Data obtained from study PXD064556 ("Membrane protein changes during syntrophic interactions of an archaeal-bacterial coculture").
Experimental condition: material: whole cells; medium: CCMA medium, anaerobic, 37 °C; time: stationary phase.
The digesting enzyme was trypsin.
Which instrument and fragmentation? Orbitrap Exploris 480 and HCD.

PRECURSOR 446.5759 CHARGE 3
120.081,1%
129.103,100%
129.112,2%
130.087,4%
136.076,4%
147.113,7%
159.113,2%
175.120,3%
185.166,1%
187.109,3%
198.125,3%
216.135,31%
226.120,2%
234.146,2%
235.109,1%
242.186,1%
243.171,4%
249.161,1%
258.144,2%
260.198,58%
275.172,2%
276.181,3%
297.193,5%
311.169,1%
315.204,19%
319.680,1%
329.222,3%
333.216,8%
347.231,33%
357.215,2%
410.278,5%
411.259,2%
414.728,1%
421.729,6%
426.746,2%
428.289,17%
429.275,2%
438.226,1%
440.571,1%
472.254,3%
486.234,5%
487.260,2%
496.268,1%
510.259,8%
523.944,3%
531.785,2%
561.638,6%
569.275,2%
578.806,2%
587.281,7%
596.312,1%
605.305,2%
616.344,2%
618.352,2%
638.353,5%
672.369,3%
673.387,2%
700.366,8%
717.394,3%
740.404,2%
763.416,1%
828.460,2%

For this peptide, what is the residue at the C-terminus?
It is lysine (K).

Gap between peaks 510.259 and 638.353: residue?
Peak-to-peak difference 128.094; matches lysine (K), residue mass 128.095.

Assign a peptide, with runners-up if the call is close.
VRDDTLKYAEK
Assignment confidence: near certain, 99%

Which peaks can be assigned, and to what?
120.081 (b2-NH3 2+), 129.103 (y1-H2O), 130.087 (y1-NH3), 136.076 (Imm-Y), 147.113 (y1), 235.109 (b4-NH3 2+), 258.144 (y2-H2O), 311.169 (y5-NH3 2+), 319.680 (y5 2+), 426.746 (y7 2+), 440.571 (precursor-H2O 3+), 486.234 (b4), 487.260 (b8-H2O 2+), 496.268 (b8 2+), 510.259 (y4), 531.785 (b9 2+), 569.275 (b5-H2O), 587.281 (b5), 596.312 (b10 2+), 638.353 (y5), 672.369 (a6), 700.366 (b6), 828.460 (b7)

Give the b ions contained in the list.
b4, b5, b6, b7, b8, b9 and b10.